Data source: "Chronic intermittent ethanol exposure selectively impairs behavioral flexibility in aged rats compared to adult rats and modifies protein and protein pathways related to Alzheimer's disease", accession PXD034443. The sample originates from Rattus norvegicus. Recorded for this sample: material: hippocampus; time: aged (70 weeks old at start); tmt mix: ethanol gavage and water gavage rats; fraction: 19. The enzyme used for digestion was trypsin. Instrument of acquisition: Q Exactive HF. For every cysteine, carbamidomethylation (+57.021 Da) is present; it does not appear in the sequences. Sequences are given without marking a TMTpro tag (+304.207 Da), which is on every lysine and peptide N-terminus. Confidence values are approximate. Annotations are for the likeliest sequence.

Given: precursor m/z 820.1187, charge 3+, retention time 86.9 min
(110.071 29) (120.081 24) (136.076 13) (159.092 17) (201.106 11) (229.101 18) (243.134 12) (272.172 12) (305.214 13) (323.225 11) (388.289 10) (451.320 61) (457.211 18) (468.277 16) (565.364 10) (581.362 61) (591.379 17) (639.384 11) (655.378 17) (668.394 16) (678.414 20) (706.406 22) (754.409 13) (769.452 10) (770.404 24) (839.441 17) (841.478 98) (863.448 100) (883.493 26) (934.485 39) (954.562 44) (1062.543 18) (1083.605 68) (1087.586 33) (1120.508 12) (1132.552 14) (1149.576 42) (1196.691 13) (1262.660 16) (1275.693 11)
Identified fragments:
- 272.17: y2
- 863.45: y8
- 934.49: y9
- 1062.54: y10
- 1149.58: y11
- 1262.66: y12
- 468.28: b1
- 581.36: b2
- 678.41: b3
- 841.48: b4
- 954.56: b5
- 1083.61: b6
- 1196.69: b7
- 1132.55: y11-17
- 243.13: internal LE
- 110.07: imm(H)
- 136.08: imm(Y)
- 305.21: cleaved tag
Interpretation: YLPYLELLSQAPTANAHPR
Probability: 99%
Mods: only the fixed ones
Calculated mass: 2457.3341 Da
Cleavages seen: 12 of 18
Protein match: Receptor-type tyrosine-protein phosphatase N2 (Ptprn2, Q63475)
Species: Rattus norvegicus
Measured neutral mass: 2457.334 Da